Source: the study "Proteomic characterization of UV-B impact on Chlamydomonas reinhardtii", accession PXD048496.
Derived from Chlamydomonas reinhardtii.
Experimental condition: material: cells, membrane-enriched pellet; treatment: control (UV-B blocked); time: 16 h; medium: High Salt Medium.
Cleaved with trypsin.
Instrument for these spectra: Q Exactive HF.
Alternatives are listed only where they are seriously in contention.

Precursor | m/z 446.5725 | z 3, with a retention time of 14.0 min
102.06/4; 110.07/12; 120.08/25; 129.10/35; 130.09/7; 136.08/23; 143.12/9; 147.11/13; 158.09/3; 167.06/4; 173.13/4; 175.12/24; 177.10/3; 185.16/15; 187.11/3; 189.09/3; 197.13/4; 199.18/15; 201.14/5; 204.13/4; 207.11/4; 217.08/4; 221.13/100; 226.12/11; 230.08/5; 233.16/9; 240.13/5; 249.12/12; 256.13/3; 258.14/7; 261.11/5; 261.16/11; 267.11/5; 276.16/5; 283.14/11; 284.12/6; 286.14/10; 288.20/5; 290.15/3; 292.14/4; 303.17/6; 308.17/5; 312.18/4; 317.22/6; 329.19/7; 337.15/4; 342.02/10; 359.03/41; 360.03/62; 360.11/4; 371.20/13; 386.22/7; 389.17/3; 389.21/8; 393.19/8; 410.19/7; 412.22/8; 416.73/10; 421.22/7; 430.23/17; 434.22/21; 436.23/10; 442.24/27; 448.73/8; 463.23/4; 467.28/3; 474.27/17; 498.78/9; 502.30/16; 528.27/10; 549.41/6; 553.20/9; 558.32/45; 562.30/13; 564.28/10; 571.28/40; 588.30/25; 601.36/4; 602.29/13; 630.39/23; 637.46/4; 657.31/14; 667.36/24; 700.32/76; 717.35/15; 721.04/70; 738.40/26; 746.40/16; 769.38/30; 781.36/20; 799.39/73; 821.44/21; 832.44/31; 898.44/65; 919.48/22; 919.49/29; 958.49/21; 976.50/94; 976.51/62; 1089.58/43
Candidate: TFLGSSDKLQNK
Confidence: 99%
Chemical formula: C58H96N16O20
Theoretical neutral mass: 1336.6987 Da
Error: -2.2 ppm
Share of listed intensity explained: 24%
Cleavages seen: 9 of 11
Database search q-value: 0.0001
Protein's organism: Chlamydomonas reinhardtii
Observed mass: 1336.696 Da
Peaks accounted for: 120.08: immonium F, 129.10: y1-H2O, 130.09: y1-NH3, 147.11: y1, 221.13: a2, 240.13: LGS-H2O internal, 249.12: b2, 258.14: LGS internal, 261.16: y2, 389.21: y3, 410.19: b8-NH3^2, 416.73: y7^2, 502.30: y4, 630.39: y5, 919.48: y8, 958.49: y9-H2O, 976.51: y9, 1089.58: y10